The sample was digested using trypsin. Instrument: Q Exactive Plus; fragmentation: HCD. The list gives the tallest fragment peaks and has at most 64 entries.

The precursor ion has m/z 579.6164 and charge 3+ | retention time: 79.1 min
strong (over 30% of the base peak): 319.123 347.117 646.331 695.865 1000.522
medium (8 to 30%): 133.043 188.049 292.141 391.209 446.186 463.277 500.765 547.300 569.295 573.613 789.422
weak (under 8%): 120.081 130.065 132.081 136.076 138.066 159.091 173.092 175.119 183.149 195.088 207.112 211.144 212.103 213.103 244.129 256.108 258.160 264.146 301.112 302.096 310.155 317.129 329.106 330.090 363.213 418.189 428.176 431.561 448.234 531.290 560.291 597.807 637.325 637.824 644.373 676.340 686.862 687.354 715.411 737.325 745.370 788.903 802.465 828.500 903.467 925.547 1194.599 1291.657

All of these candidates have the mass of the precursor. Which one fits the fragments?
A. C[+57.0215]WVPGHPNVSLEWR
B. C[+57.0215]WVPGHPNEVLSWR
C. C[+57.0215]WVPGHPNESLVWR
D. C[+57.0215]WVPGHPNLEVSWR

Chosen: D (C[+57.0215]WVPGHPNLEVSWR).

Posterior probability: 0.99
Labelled peaks: 646.33 -> y11++, 319.12 -> a2, 1000.52 -> y8, 695.87 -> y12++, 347.12 -> b2, 292.14 -> int(PGH), 500.77 -> y8++, 569.30 -> y9++, 446.19 -> b3, 391.21 -> int(VPGH), 573.61 -> parent-H2O+++, 133.04 -> a1, 547.30 -> y4, 789.42 -> y6, 676.34 -> y5, 903.47 -> y7, 560.29 -> y9-H2O++, 212.10 -> int(PN), 175.12 -> y1, 637.82 -> y11-NH3++, 597.81 -> y10++, 195.09 -> int(GH), 448.23 -> y3, 159.09 -> immonium W, 788.90 -> y13++, 418.19 -> a3, 329.11 -> b2-H2O, 737.33 -> b6, 637.33 -> y11-H2O++, 428.18 -> b3-H2O, 1194.60 -> y10, 686.86 -> y12-H2O++, 687.35 -> y12-NH3++, 1291.66 -> y11